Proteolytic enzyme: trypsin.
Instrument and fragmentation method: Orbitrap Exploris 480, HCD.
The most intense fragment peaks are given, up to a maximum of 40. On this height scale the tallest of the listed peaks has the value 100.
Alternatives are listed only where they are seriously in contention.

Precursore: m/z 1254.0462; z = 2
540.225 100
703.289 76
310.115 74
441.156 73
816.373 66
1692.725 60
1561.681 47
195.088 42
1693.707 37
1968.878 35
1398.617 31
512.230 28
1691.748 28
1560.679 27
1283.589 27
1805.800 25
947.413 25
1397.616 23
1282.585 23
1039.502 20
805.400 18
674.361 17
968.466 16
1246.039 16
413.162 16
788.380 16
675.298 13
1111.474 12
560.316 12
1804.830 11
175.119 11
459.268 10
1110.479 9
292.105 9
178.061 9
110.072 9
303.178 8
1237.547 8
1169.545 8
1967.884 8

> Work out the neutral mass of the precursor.
2506.078 Da, where the mass equals 2 times (m/z − 1.00728).

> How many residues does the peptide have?
Peptide length = 21 residues.

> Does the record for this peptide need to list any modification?
No reportable modification.

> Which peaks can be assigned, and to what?
y1 +R	175.119
y2 +Q	303.178
y4 +GV	459.268
y5 +T	560.316
y6 +N	674.361
y7 +M	805.400
y8 +Y	968.466
y9 +A	1039.502
y11 +NE	1282.585
y12 +D	1397.616
y13 +Y	1560.679
y16 +YIM	1967.884
b2 +GH	195.088
b3 +D	310.115
b4 +M	441.156
b5 +V	540.225
b6 +Y	703.289
b7 +I	816.373
b8 +M	947.413
b9 +Y	1110.479
y7-NH3	788.380
b3-H2O	292.105
a4	413.162
a5	512.230
a6	675.298
immonium H	110.072
b9 iso1	1111.474
y11 iso1	1283.589
y12 iso1	1398.617
y13 iso1	1561.681

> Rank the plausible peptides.
1) GHDMVYIMYDNEAYMNTGVQR [0.99]

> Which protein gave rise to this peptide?
Pyruvate oxidoreductase (Synthase) subunit beta (porB, Q6LX48, Methanococcus maripaludis), residues 124 to 144.

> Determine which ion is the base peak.
The peak at m/z 540.225 is the ion b5, which here means the first 5 residues (GHDMV), charge 1+.

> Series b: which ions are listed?
b2, b3, b4, b5, b6, b7, b8 and b9.

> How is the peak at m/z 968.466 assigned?
What appears at m/z 968.466 is y8, namely the last 8 residues (YMNTGVQR), charge 1+.